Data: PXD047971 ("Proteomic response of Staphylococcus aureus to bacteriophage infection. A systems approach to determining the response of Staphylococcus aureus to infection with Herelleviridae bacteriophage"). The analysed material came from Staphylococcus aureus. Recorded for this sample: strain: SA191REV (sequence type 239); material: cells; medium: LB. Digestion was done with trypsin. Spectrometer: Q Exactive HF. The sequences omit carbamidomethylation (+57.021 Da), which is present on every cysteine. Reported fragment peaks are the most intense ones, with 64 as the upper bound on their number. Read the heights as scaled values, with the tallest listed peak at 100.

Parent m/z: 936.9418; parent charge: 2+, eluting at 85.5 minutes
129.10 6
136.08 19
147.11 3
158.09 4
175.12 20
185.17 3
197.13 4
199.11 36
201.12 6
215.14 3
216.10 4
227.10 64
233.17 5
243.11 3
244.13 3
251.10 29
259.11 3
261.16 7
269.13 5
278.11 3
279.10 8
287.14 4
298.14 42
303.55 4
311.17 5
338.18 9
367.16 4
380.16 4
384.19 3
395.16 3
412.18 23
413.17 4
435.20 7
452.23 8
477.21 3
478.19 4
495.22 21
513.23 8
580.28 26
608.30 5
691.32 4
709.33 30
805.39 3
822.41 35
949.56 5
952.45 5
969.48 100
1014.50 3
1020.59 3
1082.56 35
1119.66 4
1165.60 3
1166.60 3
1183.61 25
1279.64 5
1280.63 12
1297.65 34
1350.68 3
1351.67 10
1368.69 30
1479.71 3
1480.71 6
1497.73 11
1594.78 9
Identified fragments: 969.48 y7, 227.10 int PE, 298.14 int PEA, 199.11 int PE-CO, 1082.56 y8, 822.41 y6, 1297.65 y10, 1368.69 y11, 709.33 y5, 251.10 a2, 580.28 y4, 1183.61 y9, 412.18 int PEAN, 175.12 y1, 136.08 immonium Y, 1280.63 y10-NH3, 1497.73 y12, 1351.67 y11-NH3, 338.18 y2, 1594.78 y13, 513.23 int PEANT, 279.10 b2, 452.23 y3, 435.20 y3-NH3, 261.16 int IF, 1480.71 y12-NH3, 1279.64 y10-H2O, 269.13 int ANT-H2O, 952.45 y7-NH3, 233.17 int IF-CO, 216.10 int NT, 691.32 y5-H2O, 287.14 int ANT, 158.09 y1-NH3, 197.13 int TI-H2O, 1350.68 y11-H2O, 278.11 int NY, 243.11 int QN, 1166.60 y9-H2O isotope, 805.39 y6-NH3, 1479.71 y12-H2O, 215.14 int TI, 1165.60 y9-H2O
First choice: DYPEANTIFLEQNYR (prob. 0.99)
Elemental formula: C84H121N21O28
Calculated monoisotopic mass: 1871.8690 Da
Precursor error: +0.0 ppm
Share of listed intensity explained: 87%
Cleavages seen: 13 of 14
Protein: ATP-dependent DNA helicase PcrA (pcrA, P64318)
Species: Staphylococcus aureus
Measured neutral mass: 1871.869 Da